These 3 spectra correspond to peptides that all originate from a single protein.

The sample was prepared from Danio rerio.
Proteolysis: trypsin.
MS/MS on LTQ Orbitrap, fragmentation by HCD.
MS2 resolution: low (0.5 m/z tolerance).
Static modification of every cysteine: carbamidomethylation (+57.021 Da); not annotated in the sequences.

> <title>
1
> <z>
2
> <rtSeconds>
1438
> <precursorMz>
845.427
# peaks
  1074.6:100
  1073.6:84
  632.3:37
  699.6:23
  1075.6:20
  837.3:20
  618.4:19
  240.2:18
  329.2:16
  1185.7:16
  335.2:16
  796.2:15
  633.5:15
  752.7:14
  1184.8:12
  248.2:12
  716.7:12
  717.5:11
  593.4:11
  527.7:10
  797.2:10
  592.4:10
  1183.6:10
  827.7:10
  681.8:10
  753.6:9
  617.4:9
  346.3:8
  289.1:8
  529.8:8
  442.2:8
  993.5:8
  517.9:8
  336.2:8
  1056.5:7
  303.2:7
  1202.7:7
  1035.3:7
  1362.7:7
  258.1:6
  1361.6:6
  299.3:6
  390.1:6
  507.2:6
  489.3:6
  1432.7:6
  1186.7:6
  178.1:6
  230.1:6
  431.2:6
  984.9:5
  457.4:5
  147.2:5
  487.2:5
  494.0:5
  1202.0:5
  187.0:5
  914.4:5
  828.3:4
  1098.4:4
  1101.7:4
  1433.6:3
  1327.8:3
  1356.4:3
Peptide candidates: {"VSAACQPESKPSISTK": 0.99}
Peak annotations:
- 147.2: y1
- 248.2: y2
- 335.2: y3
- 632.3: y6
- 1073.6: y10
- 1361.6: y12
- 1432.7: y13
- 752.7: y14++
- 187.0: b2
- 258.1: b3
- 329.2: b4
- 489.3: b5
- 617.4: b6
- 529.8: b10++
- 431.2: y4-NH3
- 1056.5: y10-NH3
- 1183.6: y11-H2O
- 592.4: y11-H2O++
- 240.2: b3-H2O
- 633.5: y6 iso1
- 1362.7: y12 iso1
- 1433.6: y13 iso1

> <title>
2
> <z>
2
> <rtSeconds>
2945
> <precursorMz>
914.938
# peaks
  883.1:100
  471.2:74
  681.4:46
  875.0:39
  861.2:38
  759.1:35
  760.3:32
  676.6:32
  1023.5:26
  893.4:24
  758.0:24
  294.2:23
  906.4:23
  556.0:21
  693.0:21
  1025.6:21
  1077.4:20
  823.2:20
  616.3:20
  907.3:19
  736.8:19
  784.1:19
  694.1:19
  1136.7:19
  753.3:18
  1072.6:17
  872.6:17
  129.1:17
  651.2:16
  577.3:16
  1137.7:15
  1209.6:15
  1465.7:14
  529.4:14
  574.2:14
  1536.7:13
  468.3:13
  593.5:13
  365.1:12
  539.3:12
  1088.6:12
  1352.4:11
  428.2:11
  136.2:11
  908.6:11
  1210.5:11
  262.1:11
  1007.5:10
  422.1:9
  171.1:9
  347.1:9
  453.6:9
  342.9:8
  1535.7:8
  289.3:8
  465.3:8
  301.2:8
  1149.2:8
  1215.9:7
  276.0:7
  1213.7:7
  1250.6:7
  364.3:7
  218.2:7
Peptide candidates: {"TPDNQHLSIACNIAM(ox)K": 0.99}
Peak annotations:
- 294.2: y2
- 365.1: y3
- 823.2: y7
- 1023.5: y9
- 1136.7: y10
- 428.2: b4
- 556.0: b5
- 893.4: b8
- 1077.4: b10
- 676.6: b12++
- 1535.7: b14
- 129.1: y1-H2O
- 276.0: y2-H2O
- 347.1: y3-H2O
- 574.2: y5-H2O
- 171.1: a2
- 539.3: b5-NH3 or b10++
- 1137.7: y10 iso1

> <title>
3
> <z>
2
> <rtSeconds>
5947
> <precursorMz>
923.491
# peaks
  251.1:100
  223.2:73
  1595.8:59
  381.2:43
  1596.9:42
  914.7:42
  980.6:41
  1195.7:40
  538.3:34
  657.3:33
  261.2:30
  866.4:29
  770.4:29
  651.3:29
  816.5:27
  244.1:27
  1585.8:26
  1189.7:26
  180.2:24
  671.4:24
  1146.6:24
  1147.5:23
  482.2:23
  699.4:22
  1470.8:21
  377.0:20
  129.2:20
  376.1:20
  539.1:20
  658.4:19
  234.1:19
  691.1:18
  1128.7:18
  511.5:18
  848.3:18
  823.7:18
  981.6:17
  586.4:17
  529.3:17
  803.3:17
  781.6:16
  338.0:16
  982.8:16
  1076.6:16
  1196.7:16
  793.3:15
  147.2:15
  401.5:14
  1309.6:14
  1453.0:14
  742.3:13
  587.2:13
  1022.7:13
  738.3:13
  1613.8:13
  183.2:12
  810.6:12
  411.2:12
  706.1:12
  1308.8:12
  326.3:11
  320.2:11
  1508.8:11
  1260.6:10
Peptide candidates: {"HLSAEISQPIIFEFSK": 0.99}
Peak annotations:
- 147.2: y1
- 234.1: y2
- 381.2: y3
- 657.3: y5
- 770.4: y6
- 980.6: y8
- 1195.7: y10
- 1308.8: y11
- 1508.8: y13
- 1595.8: y14
- 251.1: b2
- 338.0: b3
- 538.3: b5
- 651.3: b6
- 738.3: b7
- 866.4: b8
- 1076.6: b10
- 1189.7: b11
- 129.2: y1-H2O
- 320.2: b3-H2O
- 848.3: b8-H2O
- 223.2: a2
- 914.7: precursor-H2O++
- 981.6: y8 iso1
- 1196.7: y10 iso1
- 1596.9: y14 iso1

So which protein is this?
Vitellogenin 3, phosvitinless isoform X1 (vtg3, A0AC58GPD5).

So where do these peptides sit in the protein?
HLSAEISQPIIFEFSK (110-125), TPDNQHLSIACNIAMK (611-626), VSAACQPESKPSISTK (1162-1177).

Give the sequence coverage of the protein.
The covered part amounts to 48 of 1265 residues (4%).